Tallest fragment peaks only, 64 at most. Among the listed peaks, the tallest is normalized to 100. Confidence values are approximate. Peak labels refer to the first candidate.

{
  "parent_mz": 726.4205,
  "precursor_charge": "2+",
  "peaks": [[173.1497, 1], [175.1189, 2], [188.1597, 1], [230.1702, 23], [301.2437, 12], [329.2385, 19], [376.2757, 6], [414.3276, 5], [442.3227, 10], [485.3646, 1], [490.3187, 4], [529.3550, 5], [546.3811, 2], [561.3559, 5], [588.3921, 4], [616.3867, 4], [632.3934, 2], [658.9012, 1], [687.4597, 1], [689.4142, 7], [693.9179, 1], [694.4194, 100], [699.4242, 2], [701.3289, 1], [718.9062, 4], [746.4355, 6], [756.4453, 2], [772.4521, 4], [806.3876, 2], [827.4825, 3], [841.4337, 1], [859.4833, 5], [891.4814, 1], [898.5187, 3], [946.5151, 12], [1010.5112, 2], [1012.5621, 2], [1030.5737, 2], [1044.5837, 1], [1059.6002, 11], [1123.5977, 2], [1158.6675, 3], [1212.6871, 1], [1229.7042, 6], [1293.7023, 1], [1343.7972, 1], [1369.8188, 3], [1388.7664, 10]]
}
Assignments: y1 +K[TMT6plex] = 376.2757, y2 +N = 490.3187, y3 +A = 561.3559, y4 +A = 632.3934, y5 +G = 689.4142, y8 +SSM[Oxidation] = 1010.5112, y9 +I = 1123.5977, b1 +[TMT6plex]-V = 329.2385, b2 +I = 442.3227, b3 +S = 529.3550, b4 +S = 616.3867, b7 +M[Oxidation]GA = 891.4814, y6-64 = 772.4521, y7-64 = 859.4833, y8-64 = 946.5151, y9-64 = 1059.6002, b5-64 = 699.4242, b6-64 = 756.4453, b7-64 = 827.4825, b8-64 = 898.5187, b9-64 = 1012.5621, a1 = 301.2437, a2 = 414.3276, a4 = 588.3921, precursor-64(2+) = 694.4194, cleaved tag = 230.1702
Best match: [TMT6plex]-VISSM[Oxidation]GAANK[TMT6plex] 0.99
Modified residues: a TMT 6/10/11-plex tag on the N-terminus, oxidation on M5 and a TMT 6/10/11-plex tag on K10; Elemental formula: C56[13C]8H112N14[15N]2O19S; Calculated mass: 1450.8219 Da; Mass error: +3.1 ppm; Intensity explained: 83%; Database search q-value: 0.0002; Order taken from the database: none

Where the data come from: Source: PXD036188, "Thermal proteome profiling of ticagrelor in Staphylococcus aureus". Species sampled: Staphylococcus aureus. Conditions of this sample: tmt mix: ticagrelor doses and temperatures (2D thermal proteome profiling). Cleaved with trypsin. The experiment used Q Exactive as its mass spectrometer.